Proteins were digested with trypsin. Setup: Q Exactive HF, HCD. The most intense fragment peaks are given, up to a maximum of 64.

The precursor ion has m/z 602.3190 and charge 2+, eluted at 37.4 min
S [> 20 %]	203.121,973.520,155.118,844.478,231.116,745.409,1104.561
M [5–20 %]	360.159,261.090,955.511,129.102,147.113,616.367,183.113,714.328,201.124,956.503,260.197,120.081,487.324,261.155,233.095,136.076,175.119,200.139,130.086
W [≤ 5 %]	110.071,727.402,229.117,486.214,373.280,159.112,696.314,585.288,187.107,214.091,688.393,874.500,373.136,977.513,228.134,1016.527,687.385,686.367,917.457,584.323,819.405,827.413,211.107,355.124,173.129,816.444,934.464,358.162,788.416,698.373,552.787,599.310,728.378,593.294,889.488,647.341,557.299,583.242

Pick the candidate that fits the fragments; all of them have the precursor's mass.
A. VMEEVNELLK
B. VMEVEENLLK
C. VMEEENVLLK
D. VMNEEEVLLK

B - VMEVEENLLK.

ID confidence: 99%
Peaks accounted for: 147.113 is y1, 260.197 is y2, 373.280 is y3, 487.324 is y4, 616.367 is y5, 745.409 is y6, 844.478 is y7, 973.520 is y8, 1104.561 is y9, 552.787 is y9^2, 231.116 is b2, 360.159 is b3, 129.102 is y1-18, 130.086 is y1-17, 727.402 is y6-18, 728.378 is y6-17, 955.511 is y8-18, 956.503 is y8-17, 203.121 is a2, 200.139 is internal NL-28, 201.124 is internal EV-28, 211.107 is internal EV-18, 228.134 is internal NL, 229.117 is internal EV, 233.095 is internal ME-28, 261.090 is internal ME, 355.124 is internal EEN-18, 358.162 is internal EVE, 373.136 is internal EEN